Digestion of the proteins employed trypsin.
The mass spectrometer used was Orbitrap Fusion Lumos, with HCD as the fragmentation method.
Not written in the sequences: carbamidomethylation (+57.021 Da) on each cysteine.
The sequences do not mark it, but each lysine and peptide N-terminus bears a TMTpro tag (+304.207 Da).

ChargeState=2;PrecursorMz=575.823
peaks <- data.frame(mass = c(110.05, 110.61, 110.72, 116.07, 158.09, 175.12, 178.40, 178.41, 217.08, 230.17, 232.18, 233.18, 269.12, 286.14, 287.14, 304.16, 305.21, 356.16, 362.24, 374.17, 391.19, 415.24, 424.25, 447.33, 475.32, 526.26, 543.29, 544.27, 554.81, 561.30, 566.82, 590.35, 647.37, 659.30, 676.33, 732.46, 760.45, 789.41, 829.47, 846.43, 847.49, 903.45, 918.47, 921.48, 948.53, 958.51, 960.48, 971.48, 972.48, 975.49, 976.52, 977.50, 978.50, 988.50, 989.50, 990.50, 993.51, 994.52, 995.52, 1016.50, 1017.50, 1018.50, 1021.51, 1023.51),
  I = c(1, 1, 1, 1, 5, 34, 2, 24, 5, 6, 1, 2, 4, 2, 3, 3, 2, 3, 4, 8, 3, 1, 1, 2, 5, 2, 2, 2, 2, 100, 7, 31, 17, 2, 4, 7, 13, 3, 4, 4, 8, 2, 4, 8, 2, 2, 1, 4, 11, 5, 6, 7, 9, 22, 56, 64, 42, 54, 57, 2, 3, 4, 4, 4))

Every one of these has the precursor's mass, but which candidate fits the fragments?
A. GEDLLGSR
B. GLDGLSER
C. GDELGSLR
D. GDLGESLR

B
Totals of matched b and y ions: 4 for A, 13 for B, 4 for C and 7 for D.

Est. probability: 99%
Peak labels:
- y1, 175.12
- y2, 304.16
- y3, 391.19
- y5, 561.30
- y6, 676.33
- y7, 789.41
- b1, 362.24
- b2, 475.32
- b3, 590.35
- b4, 647.37
- b5, 760.45
- b6, 847.49
- b7, 976.52
- y1-NH3, 158.09
- y2-NH3, 287.14
- y3-NH3, 374.17
- y5-H2O, 543.29
- y5-NH3, 544.27
- y6-NH3, 659.30
- b6-H2O, 829.47
- b7-H2O, 958.51
- a2, 447.33
- a5, 732.46
- a7, 948.53
- prec-H2O++, 566.82
- int LDG, 286.14
- cleaved tag, 305.21